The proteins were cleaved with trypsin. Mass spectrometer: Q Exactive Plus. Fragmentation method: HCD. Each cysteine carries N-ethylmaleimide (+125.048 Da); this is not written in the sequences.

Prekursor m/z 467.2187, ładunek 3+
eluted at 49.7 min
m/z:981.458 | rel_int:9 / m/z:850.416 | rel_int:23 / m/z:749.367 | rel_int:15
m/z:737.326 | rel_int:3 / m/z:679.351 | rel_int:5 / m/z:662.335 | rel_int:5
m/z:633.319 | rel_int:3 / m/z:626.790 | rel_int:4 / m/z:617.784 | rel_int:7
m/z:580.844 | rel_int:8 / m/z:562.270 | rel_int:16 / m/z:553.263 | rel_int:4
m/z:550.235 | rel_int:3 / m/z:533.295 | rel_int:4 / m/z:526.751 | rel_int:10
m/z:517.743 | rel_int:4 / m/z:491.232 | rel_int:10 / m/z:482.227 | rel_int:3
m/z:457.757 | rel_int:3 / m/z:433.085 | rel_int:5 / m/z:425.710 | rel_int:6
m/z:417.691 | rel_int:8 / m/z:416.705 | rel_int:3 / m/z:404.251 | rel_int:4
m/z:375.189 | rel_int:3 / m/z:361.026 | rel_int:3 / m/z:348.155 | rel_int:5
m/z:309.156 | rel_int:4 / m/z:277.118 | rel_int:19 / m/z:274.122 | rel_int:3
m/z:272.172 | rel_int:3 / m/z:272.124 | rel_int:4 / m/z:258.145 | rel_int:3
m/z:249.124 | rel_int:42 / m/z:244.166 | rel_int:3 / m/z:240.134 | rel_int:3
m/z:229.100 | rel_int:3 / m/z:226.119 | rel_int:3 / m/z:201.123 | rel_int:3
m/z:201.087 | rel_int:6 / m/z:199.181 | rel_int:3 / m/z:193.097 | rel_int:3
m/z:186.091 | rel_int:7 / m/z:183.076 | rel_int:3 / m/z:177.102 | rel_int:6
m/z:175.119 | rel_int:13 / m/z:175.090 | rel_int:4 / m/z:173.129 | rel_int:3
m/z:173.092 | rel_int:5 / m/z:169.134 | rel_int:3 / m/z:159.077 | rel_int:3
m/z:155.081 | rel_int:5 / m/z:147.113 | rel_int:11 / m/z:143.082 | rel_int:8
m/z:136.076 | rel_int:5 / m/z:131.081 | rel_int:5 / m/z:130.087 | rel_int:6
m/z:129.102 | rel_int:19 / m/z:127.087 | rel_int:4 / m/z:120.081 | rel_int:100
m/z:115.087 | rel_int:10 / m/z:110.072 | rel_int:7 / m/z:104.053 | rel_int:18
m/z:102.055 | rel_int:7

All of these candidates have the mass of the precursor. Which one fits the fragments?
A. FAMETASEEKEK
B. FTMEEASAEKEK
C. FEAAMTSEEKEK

Answer: C, FEAAMTSEEKEK. How many b and y ions match? 7 for A, 5 for B and 16 for C.

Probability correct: 0.99
Identified fragments: 102.055 [imm E] | 104.053 [imm M] | 115.087 [AA-CO internal] | 120.081 [imm F] | 129.102 [y1-H2O] | 130.087 [y1-NH3] | 143.082 [AA internal] | 147.113 [y1] | 173.092 [EA-CO internal] | 183.076 [EA-H2O internal] | 201.087 [EA internal] | 249.124 [a2] | 258.145 [y2-H2O] | 272.124 [EAA internal] | 274.122 [AAM internal] | 277.118 [b2] | 348.155 [b3] | 375.189 [y6++] | 404.251 [y3] | 416.705 [y7-H2O++] | 425.710 [y7++] | 482.227 [y8-H2O++] | 491.232 [y8++] | 517.743 [y9-H2O++] | 526.751 [y9++] | 533.295 [y4] | 550.235 [b5] | 553.263 [y10-H2O++] | 562.270 [y10++] | 617.784 [y11-H2O++] | 626.790 [y11++] | 662.335 [y5] | 749.367 [y6] | 850.416 [y7] | 981.458 [y8]